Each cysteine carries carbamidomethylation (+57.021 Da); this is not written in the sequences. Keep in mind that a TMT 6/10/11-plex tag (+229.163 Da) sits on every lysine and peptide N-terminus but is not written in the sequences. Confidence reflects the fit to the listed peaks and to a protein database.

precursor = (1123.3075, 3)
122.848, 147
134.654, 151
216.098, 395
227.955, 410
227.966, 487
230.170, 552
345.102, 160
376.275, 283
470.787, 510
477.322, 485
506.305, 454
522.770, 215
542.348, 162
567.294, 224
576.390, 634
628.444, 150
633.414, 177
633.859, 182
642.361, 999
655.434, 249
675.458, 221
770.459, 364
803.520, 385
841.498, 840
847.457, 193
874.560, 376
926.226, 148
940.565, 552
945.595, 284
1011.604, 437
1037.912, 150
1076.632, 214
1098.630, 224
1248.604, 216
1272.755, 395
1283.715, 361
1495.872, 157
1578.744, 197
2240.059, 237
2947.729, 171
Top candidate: IQALDAVASNAVLGLSQNTPVMAAGAVVTK
ID confidence: very strong, 99%
Backbone bonds with an ion: 18 of 29; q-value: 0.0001; Protein: Poly(U)-binding-splicing factor hfp (hfp, Q8T6B9); Species: Drosophila melanogaster
Ion assignments:
216.098 internal SQ
230.170 whole tag
376.275 y1
477.322 y2
542.348 b3
576.390 y3
655.434 b4
675.458 y4
770.459 b5
803.520 y6
841.498 b6
874.560 y7
940.565 b7
945.595 y8
1011.604 b8
1076.632 y9
1098.630 b9
1272.755 y11
1283.715 b11
1495.872 b13

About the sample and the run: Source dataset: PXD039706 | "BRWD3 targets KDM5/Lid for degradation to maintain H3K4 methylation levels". The sample was prepared from Drosophila melanogaster. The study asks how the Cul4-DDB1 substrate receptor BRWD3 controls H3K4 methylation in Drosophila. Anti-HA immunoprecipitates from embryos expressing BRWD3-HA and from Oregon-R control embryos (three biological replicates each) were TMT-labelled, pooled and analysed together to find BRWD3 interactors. Conditions of this sample: material: embryos; time: 18-24 h after egg laying; extract: anti-HA immunoprecipitation; mixed conditions: BRWD3-HA IP and Oregon-R control IP, 3 replicates each. Cleaved with trypsin. Data were collected with HCD fragmentation on Orbitrap Fusion.